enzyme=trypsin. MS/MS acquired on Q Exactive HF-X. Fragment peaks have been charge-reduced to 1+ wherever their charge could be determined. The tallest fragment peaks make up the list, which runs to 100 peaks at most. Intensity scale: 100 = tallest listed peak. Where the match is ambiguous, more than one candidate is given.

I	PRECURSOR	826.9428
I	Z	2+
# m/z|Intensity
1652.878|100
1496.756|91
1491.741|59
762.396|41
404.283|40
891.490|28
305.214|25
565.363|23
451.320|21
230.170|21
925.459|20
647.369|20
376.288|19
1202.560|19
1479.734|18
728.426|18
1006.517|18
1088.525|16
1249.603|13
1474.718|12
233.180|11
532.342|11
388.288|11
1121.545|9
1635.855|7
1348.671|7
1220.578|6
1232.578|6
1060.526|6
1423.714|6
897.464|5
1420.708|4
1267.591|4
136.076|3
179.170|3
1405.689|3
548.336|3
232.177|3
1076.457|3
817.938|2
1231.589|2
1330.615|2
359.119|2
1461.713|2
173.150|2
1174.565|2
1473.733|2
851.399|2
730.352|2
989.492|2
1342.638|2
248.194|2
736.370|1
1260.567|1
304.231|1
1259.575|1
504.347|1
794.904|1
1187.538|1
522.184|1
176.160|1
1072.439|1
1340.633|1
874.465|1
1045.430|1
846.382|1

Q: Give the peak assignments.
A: 1652.88 = p | 762.40 = b_4 | 404.28 = b_1 | 891.49 = y_4 | 305.21 = cleaved tag | 565.36 = y_2 | 451.32 = y_1 | 925.46 = b_5 | 647.37 = b_3 | 376.29 = a_1 | 1202.56 = b_7 | 728.43 = y_3 | 1006.52 = y_5 | 1088.53 = b_6 | 1249.60 = y_7 | 532.34 = b_2 | 1121.55 = y_6 | 1232.58 = y_7-17 | 1060.53 = a_6 | 897.46 = a_5 | 136.08 = Y immonium | 548.34 = y_2-17 | 817.94 = p-18^2 | 1231.59 = y_7-18 | 359.12 = int(QDD) | 1174.57 = a_7 | 989.49 = y_5-17 | 504.35 = a_2 | 522.18 = int(QDDY) | 874.47 = y_4-17

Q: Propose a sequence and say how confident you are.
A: [+304.2071]-VQDDYYNK[+304.2071]
Est. probability: 0.99

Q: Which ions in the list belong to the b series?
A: b1, b2, b3, b4, b5, b6 and b7.

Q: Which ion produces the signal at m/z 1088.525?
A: The annotation at m/z 1088.525 is b_6, which stands for the first 6 residues (VQDDYY), charge 1+.